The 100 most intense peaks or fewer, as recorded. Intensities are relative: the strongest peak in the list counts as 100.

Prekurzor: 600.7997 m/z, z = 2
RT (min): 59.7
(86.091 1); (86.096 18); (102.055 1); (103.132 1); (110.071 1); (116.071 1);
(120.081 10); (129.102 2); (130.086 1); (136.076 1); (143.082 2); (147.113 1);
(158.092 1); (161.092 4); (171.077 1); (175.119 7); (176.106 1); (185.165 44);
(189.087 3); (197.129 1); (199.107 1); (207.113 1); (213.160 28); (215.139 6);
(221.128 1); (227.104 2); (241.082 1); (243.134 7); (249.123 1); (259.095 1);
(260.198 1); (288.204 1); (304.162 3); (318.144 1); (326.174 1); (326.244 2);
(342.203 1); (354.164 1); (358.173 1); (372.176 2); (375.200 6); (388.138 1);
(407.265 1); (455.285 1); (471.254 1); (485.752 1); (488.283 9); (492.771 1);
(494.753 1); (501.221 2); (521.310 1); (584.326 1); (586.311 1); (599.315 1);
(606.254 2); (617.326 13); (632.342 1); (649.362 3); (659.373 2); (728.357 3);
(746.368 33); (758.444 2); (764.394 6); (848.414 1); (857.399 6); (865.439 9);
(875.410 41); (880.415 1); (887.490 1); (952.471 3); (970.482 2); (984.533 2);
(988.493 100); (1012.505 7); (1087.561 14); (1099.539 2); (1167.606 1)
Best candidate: TSFTDQNFLK (firm)
PTMs: none; Chemical formula: C54H81N13O18; Calculated monoisotopic mass: 1199.5823 Da; Matched intensity: 24%; Bonds covered: 9 of 9; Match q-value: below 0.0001; Organism: Toxoplasma gondii; Precursor neutral mass: 1199.585 Da
Labelled peaks:
y1	147.113
y2	260.198
y3	407.265
y4	521.310
y5	649.362
y6	764.394
y7	865.439
y8	1012.505
y9	1099.539
b2	189.087
y1-H2O	129.102
y1-NH3	130.086
y5-NH3	632.342
y6-H2O	746.368
y7-NH3	848.414
b2-H2O	171.077
b3-H2O	318.144
a2	161.092
immonium L/I	86.096
immonium F	120.081
Likely interfering peptide: IVLEEELAER (2+, m/z 600.83): y1 175.119, b2 213.160, y2 304.162, b3 326.244, y3 375.200, b4 455.285, y4 488.283, b5 584.326, y5 617.326, y7 875.410, y8 988.493, y9 1087.561

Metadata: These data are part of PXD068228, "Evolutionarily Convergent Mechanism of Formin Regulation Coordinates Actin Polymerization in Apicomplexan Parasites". Sample: Toxoplasma gondii ME49. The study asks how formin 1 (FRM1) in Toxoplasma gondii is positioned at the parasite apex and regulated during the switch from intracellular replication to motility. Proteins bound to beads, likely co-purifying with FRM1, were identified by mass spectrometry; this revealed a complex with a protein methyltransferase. Sample conditions: strain: ME49; extract: in-gel tryptic digest. enzyme=trypsin. Acquisition instrument: Orbitrap Eclipse.